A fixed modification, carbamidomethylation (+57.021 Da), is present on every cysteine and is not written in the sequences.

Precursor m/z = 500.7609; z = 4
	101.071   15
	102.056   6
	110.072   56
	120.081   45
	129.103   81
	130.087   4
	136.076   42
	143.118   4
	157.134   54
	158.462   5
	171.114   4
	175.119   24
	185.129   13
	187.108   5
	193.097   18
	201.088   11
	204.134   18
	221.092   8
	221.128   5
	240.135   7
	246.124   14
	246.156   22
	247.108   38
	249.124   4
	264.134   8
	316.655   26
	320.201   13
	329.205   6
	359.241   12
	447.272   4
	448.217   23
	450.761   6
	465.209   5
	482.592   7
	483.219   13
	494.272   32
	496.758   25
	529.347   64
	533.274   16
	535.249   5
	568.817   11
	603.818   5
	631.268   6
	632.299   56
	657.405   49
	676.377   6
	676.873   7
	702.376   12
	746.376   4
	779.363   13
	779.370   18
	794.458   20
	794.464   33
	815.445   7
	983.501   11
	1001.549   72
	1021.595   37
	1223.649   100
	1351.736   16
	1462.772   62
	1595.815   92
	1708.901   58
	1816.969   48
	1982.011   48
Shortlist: {"QYLDEKSDGAVHQGIIAR": 0.99}
Chemical formula: C86H138N26O29
Explained intensity: 54%
Organism: Escherichia coli
Measured neutral mass: 1999.014 Da
Residues the ladder does not order: Q1-Y2, G9-A10, G14-I15
Assigned peaks: a1 at 101.071, E immonium at 102.056, H immonium at 110.072, Y immonium at 136.076, internal AV-CO at 143.118, internal IA-CO at 157.134, internal AV at 171.114, y1 at 175.119, internal IA at 185.129, y2 at 246.156, a2 at 264.134, y6²⁺ at 329.205, y3 at 359.241, y8²⁺ at 447.272, y14³⁺ at 494.272, y5 at 529.347, y11²⁺ at 568.817, y12-NH3²⁺ at 603.818, b5-H2O at 631.268, y6 at 657.405, y13²⁺ at 676.377, y13²⁺ isotope at 676.873, y7 at 794.464, y10 at 1021.595, y12 at 1223.649, y13 at 1351.736, y14-H2O at 1462.772, y15 at 1595.815, y16 at 1708.901

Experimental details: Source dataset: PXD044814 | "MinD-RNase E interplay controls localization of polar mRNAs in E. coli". The sample was sourced from Escherichia coli. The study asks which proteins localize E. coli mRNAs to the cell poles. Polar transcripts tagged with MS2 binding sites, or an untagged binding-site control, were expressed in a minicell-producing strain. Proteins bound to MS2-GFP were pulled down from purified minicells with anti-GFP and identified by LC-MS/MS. Recorded for this sample: strain: chi1488 (minicell-producing); material: minicells (cell poles); extract: anti-GFP pull-down of MS2-GFP-bound RNA, on-bead tryptic digest. Enzyme used for proteolysis: trypsin. The instrument was Q Exactive Plus. The peak lists were processed by MaxQuant, which moves fragments of known charge to their 1+ m/z.